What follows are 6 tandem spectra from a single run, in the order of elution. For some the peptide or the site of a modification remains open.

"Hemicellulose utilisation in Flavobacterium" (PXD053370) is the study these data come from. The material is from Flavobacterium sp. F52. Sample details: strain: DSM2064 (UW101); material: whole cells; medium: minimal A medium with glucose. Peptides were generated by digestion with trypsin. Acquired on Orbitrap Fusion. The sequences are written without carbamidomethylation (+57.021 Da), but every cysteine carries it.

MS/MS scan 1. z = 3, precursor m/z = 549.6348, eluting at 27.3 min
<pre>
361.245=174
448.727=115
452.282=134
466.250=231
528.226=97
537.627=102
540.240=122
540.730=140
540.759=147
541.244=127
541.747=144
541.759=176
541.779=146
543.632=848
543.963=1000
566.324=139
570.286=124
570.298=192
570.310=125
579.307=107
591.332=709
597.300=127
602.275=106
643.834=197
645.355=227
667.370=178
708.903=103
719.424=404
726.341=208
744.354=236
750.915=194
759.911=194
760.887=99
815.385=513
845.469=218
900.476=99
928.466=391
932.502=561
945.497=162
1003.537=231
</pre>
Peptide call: ETDRLEALKTELTK (prob. 99%)
Chemical formula: C70H123N19O26; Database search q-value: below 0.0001; Observed mass: 1645.883 Da
Peak assignments: 361.245 -> y3 | 452.282 -> y8^2 | 543.632 -> p-H2O^3 | 543.963 -> p-NH3^3 | 570.310 -> b10-H2O^2 | 579.307 -> b10^2 | 591.332 -> y5 | 597.300 -> b5-H2O | 643.834 -> b11^2 | 708.903 -> y12^2 | 719.424 -> y6 | 726.341 -> b6-H2O | 744.354 -> b6 | 750.915 -> y13-NH3^2 | 815.385 -> b7 | 900.476 -> a8 | 928.466 -> b8

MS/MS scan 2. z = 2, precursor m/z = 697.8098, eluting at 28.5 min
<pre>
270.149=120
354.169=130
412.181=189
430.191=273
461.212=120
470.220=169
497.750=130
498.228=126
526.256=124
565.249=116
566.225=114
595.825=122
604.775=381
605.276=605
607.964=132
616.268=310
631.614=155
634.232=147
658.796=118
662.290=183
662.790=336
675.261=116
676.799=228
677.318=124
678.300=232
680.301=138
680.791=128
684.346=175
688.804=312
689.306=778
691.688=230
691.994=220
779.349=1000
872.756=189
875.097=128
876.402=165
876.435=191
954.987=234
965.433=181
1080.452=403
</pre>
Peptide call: ADKDWTEMGWR (prob. 99%)
Chemical formula: C61H87N17O19S; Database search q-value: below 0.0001; Observed mass: 1393.605 Da
Peak assignments: 412.181 -> b4-H2O | 430.191 -> b4 | 604.775 -> y9^2 | 616.268 -> b5 | 662.290 -> y10^2 | 678.300 -> y5 | 688.804 -> p-H2O^2 | 779.349 -> y6 | 965.433 -> y7 | 1080.452 -> y8

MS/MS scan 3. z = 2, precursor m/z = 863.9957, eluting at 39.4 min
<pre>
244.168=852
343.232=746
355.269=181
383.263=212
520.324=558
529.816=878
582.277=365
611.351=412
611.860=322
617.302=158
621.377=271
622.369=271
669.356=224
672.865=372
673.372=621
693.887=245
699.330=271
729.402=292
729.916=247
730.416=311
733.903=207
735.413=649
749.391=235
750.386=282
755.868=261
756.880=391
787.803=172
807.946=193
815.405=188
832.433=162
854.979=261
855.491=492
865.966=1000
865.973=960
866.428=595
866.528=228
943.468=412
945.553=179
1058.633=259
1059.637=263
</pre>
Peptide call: IGVLHTNPILYYVPK (prob. 99%)
Chemical formula: C84H131N19O20; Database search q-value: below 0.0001; Observed mass: 1725.977 Da
Peak assignments: 244.168 -> y2 | 343.232 -> y3 | 355.269 -> a4 | 383.263 -> b4 | 520.324 -> b5 | 529.816 -> b10^2 | 611.351 -> b11^2 | 621.377 -> b6 | 669.356 -> y5 | 672.865 -> y11^2 | 729.402 -> y12^2 | 733.903 -> b13-NH3^2 | 735.413 -> b7 | 854.979 -> p-H2O^2 | 855.491 -> p-NH3^2 | 945.553 -> b9 | 1058.633 -> b10 | 1059.637 -> b10+i

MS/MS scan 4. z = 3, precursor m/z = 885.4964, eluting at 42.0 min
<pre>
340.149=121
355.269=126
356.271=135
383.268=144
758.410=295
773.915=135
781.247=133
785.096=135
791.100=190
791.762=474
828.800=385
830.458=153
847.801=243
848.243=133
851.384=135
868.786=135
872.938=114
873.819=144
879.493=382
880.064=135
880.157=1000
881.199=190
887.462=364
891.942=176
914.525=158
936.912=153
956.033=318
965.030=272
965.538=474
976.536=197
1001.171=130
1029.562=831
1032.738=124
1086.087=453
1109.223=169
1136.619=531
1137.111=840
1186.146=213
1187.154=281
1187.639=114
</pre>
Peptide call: IGIVTNQTGILSDKTHLVDFLLEK (prob. 60%); anything else (prob. 40%)
Observed mass: 2653.467 Da
Peak assignments: 355.269 -> a4 | 383.268 -> b4 | 791.100 -> y21^3 | 828.800 -> y22^3 | 847.801 -> y23^3 | 879.493 -> p-H2O^3 | 914.525 -> y16^2 | 956.033 -> y17-H2O^2 | 965.030 -> y17^2 | 965.538 -> y17^2+i | 1086.087 -> y19^2 | 1136.619 -> y20^2 | 1137.111 -> y20^2+i | 1186.146 -> y21^2

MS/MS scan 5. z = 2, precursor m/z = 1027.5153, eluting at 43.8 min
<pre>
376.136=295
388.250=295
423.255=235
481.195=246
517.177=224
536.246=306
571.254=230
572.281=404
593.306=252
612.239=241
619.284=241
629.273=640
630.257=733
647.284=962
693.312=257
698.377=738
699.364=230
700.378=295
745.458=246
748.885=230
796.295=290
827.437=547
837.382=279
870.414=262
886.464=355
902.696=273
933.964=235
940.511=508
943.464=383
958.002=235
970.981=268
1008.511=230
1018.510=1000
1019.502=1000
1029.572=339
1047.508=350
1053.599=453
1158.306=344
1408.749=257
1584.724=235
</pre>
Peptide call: IGNSGSMPQEIIEGFAYLK (prob. 90%)
Chemical formula: C92H144N22O29S; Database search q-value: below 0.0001; Observed mass: 2053.016 Da
Peak assignments: 423.255 -> y3 | 619.284 -> a7 | 629.273 -> b7-H2O | 630.257 -> b7-NH3 | 647.284 -> b7 | 698.377 -> y6 | 827.437 -> y7 | 933.964 -> y17-NH3^2 | 940.511 -> y8 | 970.981 -> y18^2 | 1018.510 -> p-H2O^2 | 1053.599 -> y9

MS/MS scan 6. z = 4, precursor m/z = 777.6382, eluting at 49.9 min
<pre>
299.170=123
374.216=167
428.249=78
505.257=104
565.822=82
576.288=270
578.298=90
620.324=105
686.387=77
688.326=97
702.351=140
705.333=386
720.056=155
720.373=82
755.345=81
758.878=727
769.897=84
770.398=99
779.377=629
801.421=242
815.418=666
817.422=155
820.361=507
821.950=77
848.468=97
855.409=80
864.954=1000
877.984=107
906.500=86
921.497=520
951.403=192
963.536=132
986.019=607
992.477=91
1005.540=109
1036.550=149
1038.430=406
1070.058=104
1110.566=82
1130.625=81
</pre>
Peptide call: RLSESLFTAPHYNLVIEVSMDEAMQAR (prob. 99%)
Chemical formula: C135H215N37O43S2; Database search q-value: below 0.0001; Observed mass: 3106.524 Da
Peak assignments: 374.216 -> y3 | 505.257 -> y4 | 576.288 -> y5 | 620.324 -> b11^2 | 686.387 -> b6 | 705.333 -> y6 | 758.878 -> b13^2 | 815.418 -> b14^2 | 820.361 -> y7 | 864.954 -> b15^2 | 921.497 -> b16^2 | 951.403 -> y8 | 986.019 -> b17^2 | 1005.540 -> b9 | 1038.430 -> y9 | 1070.058 -> b19-H2O^2